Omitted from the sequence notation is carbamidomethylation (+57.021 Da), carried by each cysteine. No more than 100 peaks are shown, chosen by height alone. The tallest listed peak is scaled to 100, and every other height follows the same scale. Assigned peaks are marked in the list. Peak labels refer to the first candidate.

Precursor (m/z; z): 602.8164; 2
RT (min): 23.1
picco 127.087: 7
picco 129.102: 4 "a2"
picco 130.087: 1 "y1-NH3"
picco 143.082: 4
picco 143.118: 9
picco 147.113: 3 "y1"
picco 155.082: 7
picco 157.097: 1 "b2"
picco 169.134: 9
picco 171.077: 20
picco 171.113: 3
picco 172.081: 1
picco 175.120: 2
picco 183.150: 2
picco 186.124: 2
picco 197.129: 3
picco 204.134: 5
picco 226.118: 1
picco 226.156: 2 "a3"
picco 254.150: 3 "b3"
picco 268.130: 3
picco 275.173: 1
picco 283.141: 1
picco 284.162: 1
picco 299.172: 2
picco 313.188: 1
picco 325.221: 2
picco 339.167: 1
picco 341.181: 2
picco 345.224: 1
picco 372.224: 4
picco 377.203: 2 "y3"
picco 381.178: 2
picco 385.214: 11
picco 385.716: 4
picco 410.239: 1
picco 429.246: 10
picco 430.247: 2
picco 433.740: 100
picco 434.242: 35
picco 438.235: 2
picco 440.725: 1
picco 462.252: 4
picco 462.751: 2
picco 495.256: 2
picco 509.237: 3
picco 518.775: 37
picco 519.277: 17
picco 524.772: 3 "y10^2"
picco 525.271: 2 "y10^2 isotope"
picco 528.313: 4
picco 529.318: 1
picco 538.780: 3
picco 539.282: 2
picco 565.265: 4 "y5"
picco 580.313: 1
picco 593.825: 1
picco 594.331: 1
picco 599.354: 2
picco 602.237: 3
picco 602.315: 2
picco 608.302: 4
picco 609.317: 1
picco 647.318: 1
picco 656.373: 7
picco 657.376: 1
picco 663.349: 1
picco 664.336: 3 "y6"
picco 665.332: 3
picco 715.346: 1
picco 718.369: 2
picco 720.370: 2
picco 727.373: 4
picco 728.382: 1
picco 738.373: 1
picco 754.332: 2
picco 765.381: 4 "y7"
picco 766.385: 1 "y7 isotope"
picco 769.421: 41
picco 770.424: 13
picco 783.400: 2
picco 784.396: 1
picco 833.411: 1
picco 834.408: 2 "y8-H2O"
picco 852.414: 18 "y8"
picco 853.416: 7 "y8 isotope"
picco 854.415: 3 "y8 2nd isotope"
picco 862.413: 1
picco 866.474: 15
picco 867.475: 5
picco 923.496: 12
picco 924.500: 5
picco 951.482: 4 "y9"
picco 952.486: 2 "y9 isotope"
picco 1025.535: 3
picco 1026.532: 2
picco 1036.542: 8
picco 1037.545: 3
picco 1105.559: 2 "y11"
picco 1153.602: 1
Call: VGPVSTVGMTEK (0.90)
PTMs: none | Calculated monoisotopic mass: 1203.6169 Da | Precursor error: +1.1 ppm | Cleavages seen: 9 of 11 | Neutral mass: 1203.618 Da

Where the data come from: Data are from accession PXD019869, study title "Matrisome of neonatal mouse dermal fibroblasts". This one is from Mus musculus. Fibroblast-derived ECM decellularized (Triton X-100, ammonium hydroxide), solubilized in 8 M urea/DTT, deglycosylated, Lys-C/trypsin digested; nanoLC C18 120-min gradient, Orbitrap Velos Pro, data-dependent top-10 HCD. Recorded for this sample: material: extracellular matrix deposited by neonatal dermal fibroblasts; genotype: Spag17 heterozygous; extract: decellularized matrix, urea solubilized, deglycosylated, Lys-C/trypsin digest. Protease: trypsin. Spectrometer: LTQ Orbitrap Velos.